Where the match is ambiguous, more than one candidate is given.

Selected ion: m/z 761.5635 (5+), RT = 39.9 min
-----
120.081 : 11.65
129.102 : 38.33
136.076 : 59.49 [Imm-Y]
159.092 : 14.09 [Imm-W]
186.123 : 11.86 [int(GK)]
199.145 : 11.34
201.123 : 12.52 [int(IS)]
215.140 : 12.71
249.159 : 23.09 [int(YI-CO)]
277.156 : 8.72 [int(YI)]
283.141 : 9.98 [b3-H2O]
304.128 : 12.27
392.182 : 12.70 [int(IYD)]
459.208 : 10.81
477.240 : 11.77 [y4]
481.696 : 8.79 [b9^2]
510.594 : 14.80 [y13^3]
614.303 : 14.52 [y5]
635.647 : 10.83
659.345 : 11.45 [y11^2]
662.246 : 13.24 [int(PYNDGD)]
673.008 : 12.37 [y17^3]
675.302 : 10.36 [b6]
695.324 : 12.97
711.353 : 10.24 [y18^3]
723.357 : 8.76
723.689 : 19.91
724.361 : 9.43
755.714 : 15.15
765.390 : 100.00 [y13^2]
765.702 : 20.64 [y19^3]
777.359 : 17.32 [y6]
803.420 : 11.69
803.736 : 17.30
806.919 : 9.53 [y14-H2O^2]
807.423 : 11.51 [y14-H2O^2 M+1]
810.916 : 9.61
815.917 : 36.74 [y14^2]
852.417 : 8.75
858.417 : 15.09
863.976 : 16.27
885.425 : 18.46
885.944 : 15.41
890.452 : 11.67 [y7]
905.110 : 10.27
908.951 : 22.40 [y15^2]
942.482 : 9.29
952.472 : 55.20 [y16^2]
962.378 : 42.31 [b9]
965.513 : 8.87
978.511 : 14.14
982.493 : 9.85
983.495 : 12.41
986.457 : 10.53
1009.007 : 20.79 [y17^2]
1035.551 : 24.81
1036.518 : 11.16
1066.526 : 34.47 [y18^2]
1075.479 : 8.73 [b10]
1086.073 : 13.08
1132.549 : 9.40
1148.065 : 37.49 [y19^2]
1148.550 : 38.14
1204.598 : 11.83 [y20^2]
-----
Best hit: DGKPYNDGDLGTYIYDISWTPDGKELLYHSTNR [near certain]
PTMs: none
Formula: C170H247N43O57
Mass error: +1.6 ppm
Explained intensity: 60%
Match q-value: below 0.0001
From protein: Dipeptidyl-peptidase IV (Celly_3275, F0RF75)
Residues: 234-266
Residues the ladder does not order: D1-N6, D7-D9, G11-Y13, P21-D22, G23-L26, S30-R33

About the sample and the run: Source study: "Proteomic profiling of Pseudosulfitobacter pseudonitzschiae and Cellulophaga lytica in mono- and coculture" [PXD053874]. Organisms in this study: Cellulophaga lytica and Pseudosulfitobacter pseudonitzschiae. Proteolysis was carried out with trypsin. MS/MS on Orbitrap Exploris 480, fragmentation by HCD.